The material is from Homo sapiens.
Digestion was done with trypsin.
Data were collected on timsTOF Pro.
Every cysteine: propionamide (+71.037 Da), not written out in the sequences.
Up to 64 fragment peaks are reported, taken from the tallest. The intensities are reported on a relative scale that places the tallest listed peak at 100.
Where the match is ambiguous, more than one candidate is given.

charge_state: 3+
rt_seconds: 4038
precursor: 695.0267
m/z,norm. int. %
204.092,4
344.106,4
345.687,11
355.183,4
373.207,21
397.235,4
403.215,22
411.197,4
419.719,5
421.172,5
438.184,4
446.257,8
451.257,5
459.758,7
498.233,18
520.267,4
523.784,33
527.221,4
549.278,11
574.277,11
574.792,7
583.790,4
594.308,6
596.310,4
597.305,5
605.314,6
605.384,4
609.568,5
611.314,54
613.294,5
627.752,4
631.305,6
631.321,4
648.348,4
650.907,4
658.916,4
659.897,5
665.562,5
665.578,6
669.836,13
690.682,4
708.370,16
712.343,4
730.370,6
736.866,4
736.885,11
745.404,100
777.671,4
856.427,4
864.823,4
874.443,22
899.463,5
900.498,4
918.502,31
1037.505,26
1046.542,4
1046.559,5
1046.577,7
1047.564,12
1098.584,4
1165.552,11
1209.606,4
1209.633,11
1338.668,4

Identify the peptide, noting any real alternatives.
ERPDLPPIQYEPVLCSR - almost certain

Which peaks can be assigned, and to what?
* 345.687 = b6-18^2
* 373.207 = y6^2
* 403.215 = b7^2
* 421.172 = internal-QYE
* 459.758 = b8^2
* 498.233 = b4
* 523.784 = b9^2
* 549.278 = y4
* 574.277 = y9-18^2
* 596.310 = b10-18^2
* 605.314 = b10^2
* 611.314 = b5
* 631.305 = internal-PIQYE
* 631.321 = y5-17
* 648.348 = y5
* 669.836 = b11^2
* 708.370 = b6
* 736.885 = y12^2
* 745.404 = y6
* 856.427 = y7-18
* 874.443 = y7
* 899.463 = y15^2
* 900.498 = b8-18
* 918.502 = b8
* 1037.505 = y8
* 1046.559 = b9
* 1165.552 = y9
* 1209.633 = b10
* 1338.668 = b11

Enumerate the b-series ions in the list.
b4, b5, b6, b7, b8, b9, b10 and b11.

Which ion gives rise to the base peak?
Ion y6 is the peak at m/z 745.404: the last 6 residues (PVLCSR), charge 1+.